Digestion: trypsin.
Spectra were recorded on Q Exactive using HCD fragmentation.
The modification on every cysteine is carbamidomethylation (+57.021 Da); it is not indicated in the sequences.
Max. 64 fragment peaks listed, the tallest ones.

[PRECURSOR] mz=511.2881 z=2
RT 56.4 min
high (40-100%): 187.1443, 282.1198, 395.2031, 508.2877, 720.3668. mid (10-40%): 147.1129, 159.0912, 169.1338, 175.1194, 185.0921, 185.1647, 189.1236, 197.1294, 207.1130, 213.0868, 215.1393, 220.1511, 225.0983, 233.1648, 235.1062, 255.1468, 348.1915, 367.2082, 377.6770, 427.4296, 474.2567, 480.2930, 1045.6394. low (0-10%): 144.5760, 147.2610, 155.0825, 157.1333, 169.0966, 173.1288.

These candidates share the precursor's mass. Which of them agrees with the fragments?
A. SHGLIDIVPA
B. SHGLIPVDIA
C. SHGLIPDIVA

C
In terms of matched b and y ions, the counts are 4 for A, 4 for B and 6 for C.

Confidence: high, 99%
Fragment matches: 508.29 -> b5, 395.20 -> b4, 282.12 -> b3, 720.37 -> b7, 225.10 -> b2, 480.29 -> a5, 189.12 -> y2, 367.21 -> a4, 213.09 -> int. PD, 185.09 -> int. PD-CO